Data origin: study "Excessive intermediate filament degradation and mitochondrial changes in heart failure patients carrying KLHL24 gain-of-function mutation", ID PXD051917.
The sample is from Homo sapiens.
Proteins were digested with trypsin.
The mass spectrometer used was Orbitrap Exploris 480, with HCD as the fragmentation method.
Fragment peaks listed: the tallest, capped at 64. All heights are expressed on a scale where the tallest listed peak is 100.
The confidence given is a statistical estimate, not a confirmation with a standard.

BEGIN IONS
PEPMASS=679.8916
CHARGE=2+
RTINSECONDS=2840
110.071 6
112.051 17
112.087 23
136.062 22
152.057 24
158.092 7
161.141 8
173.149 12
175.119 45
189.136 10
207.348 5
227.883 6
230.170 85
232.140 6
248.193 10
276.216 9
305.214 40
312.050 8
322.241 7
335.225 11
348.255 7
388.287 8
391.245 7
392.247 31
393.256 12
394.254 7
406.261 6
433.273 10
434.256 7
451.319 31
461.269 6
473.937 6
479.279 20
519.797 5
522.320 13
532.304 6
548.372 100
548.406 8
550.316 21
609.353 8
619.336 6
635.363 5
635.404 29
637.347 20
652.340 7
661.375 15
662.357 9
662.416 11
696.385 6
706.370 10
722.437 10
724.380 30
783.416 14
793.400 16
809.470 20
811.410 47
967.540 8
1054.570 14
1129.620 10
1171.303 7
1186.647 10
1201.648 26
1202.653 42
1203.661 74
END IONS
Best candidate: [TMTpro]-SSASSSPK[TMTpro]
Probability: 0.99
Close rivals: none close
PTMs: a TMTpro tag on the N-terminus and a TMTpro tag on K8
Elemental formula: C45[13C]14H101N11[15N]4O20
Precursor error: -0.9 ppm
Share of listed intensity explained: 44%
Backbone bonds with an ion: 7 of 7
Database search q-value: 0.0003
From protein: Transcription elongation factor A protein 3 (TCEA3, O75764)
Residues: 135-142
Precursor neutral mass: 1357.769 Da
Stretches of unproven order: none
Peak assignments:
mz,ion
451.319,y1
548.372,y2
635.404,y3
722.437,y4
809.470,y5
967.540,y7
392.247,b1
479.279,b2
550.316,b3
637.347,b4
724.380,b5
811.410,b6
461.269,b2-H2O
532.304,b3-H2O
619.336,b4-H2O
706.370,b5-H2O
793.400,b6-H2O
522.320,a3
609.353,a4
696.385,a5
783.416,a6
305.214,cleaved tag